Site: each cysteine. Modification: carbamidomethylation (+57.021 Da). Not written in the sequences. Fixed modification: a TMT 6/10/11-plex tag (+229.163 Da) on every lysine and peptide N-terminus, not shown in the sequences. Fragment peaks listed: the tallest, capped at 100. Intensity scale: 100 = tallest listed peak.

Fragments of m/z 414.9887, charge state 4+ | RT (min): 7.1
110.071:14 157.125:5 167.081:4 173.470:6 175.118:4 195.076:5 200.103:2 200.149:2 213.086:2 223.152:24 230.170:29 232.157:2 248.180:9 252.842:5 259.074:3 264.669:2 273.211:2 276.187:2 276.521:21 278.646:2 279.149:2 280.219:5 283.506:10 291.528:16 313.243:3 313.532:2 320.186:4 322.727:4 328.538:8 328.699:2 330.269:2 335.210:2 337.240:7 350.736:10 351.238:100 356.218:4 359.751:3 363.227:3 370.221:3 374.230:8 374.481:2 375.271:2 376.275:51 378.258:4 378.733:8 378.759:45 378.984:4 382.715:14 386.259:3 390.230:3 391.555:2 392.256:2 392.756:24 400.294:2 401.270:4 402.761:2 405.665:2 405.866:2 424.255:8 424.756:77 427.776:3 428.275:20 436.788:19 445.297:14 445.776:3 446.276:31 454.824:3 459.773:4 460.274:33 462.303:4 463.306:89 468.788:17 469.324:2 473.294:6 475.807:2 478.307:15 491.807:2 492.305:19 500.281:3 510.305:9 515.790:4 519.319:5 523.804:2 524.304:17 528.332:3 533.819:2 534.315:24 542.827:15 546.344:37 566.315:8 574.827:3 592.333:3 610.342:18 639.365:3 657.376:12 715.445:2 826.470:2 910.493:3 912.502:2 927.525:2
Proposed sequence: KGGM[Oxidation]AQM[Oxidation]SK, 99%
Modified residues: oxidation on M4 and oxidation on M7 | Explained intensity: 50% | Bonds covered: 7 of 8 | Source protein: Glucanase (CTHT_0031000, G0S477) | Protein positions: 369-377 | Taxon: Chaetomium thermophilum | Order taken from the database: K1-G2
Peak assignments:
351.238 b3++
463.306 y2
424.756 b4++
376.275 y1
546.344 y3-CH4SO
460.274 b5++
446.276 y2-NH3
230.170 tag ion
223.152 y2-H2O++
610.342 y3
524.304 b6++
445.297 y2-H2O
322.727 b2++
515.790 b6-NH3++
592.333 y3-H2O
200.103 int(AQ)
232.157 y2++

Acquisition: Sample organism: Thermochaetoides thermophila. The sample: strain: CGMCC 3.17990; material: mycelium; medium: CCM medium; time: 3 days growth; temperature: 30, 50 and 55 °C mixed in one TMT set; fraction: 6. Digest: trypsin. Measured on Q Exactive Plus (HCD).